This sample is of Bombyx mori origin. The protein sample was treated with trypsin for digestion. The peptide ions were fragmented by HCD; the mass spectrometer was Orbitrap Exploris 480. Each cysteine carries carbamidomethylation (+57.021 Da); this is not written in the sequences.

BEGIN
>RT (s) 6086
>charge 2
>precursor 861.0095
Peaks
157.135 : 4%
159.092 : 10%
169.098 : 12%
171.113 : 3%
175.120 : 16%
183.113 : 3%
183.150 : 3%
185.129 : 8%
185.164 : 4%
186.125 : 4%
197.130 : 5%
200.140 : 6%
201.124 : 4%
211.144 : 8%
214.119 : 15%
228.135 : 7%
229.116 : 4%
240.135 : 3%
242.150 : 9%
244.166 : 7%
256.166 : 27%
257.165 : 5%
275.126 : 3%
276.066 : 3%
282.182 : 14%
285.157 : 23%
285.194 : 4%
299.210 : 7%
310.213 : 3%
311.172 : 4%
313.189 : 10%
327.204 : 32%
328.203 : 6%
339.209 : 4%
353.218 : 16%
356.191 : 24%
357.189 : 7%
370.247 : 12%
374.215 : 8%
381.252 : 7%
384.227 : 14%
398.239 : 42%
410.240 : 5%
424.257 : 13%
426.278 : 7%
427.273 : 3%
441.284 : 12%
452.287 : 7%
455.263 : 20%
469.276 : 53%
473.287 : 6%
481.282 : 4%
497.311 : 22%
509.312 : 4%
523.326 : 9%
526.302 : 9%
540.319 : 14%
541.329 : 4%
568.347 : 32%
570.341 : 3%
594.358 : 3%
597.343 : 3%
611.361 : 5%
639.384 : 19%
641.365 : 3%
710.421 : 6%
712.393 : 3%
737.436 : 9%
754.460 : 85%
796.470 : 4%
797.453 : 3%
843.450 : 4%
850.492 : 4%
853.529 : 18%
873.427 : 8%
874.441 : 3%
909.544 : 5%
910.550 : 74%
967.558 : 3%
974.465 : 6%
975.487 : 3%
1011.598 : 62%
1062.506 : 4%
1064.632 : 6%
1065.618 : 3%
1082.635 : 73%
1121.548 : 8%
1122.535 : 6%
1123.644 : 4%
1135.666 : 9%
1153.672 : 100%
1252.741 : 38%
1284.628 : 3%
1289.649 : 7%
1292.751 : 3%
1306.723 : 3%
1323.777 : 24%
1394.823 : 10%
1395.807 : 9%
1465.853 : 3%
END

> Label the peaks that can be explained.
157.135 (internal-AL-CO), 169.098 (internal-PA), 171.113 (internal-AV), 175.120 (y1), 185.129 (internal-AL), 197.130 (internal-VP), 200.140 (internal-VQ-CO), 214.119 (internal-AAA), 228.135 (internal-VQ), 242.150 (internal-AAV), 256.166 (b3), 282.182 (internal-PAL), 299.210 (a4), 313.189 (internal-AAAV), 327.204 (b4), 357.189 (y3-NH3), 370.247 (a5), 374.215 (y3), 381.252 (internal-VPAL), 398.239 (b5), 441.284 (a6), 469.276 (b6), 473.287 (y4), 509.312 (internal-PALVQ), 568.347 (b7), 639.384 (b8), 710.421 (b9), 737.436 (y7-NH3), 754.460 (y7), 853.529 (y8), 910.550 (y9), 967.558 (b12), 1011.598 (y10), 1064.632 (y11-H2O), 1065.618 (y11-NH3), 1082.635 (y11), 1153.672 (y12), 1252.741 (y13), 1323.777 (y14), 1394.823 (y15), 1465.853 (y16)

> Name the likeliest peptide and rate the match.
#1 AALAAAVAATGVPALVQAR (prob. 0.99)

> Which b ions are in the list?
b3, b4, b5, b6, b7, b8, b9 and b12.

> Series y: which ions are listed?
y1, y3, y4, y7, y8, y9, y10, y11, y12, y13, y14, y15 and y16.

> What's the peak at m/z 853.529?
m/z 853.529 is y8: the last 8 residues (VPALVQAR), charge 1+.